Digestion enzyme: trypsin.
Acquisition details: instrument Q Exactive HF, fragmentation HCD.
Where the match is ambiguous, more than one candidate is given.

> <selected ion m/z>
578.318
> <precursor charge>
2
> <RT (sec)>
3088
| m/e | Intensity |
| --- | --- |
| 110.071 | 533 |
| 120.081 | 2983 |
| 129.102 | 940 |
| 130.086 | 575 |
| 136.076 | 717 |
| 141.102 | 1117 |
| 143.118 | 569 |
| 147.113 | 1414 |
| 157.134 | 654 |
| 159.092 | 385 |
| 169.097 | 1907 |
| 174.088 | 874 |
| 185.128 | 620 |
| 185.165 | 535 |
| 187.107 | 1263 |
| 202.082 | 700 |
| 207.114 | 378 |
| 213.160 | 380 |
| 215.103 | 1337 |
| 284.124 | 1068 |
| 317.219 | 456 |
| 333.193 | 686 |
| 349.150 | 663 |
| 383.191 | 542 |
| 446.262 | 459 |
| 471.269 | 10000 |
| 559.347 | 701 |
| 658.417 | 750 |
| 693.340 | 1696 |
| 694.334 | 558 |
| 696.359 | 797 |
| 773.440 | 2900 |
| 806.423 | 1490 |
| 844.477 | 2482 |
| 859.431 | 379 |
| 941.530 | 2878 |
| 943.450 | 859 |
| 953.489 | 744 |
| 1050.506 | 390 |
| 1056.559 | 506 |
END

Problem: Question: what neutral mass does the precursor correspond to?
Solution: 1154.621 Da, obtained as 2 × (m/z − 1.00728).

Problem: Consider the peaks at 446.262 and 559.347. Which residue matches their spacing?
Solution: The spacing of 113.085 matches leucine or isoleucine (L/I), whose residue mass is 113.084.

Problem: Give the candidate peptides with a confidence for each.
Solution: VDPADVLEAVK (99%)

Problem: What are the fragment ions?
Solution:
  129.102 y1-H2O
  130.086 y1-NH3
  141.102 PA-CO internal
  147.113 y1
  169.097 PA internal
  185.165 VL-CO internal
  187.107 a2
  213.160 VL internal
  215.103 b2
  284.124 DPA internal
  317.219 y3
  383.191 b4
  446.262 y4
  471.269 y9^2
  559.347 y5
  658.417 y6
  773.440 y7
  844.477 y8
  941.530 y9
  1056.559 y10
Another precursor seems to contribute: NSFISC(cam)IWK (2+, m/z 577.79): b2 202.082, y2 333.193, b3 349.150, y5 693.340, y6 806.423, y7 953.489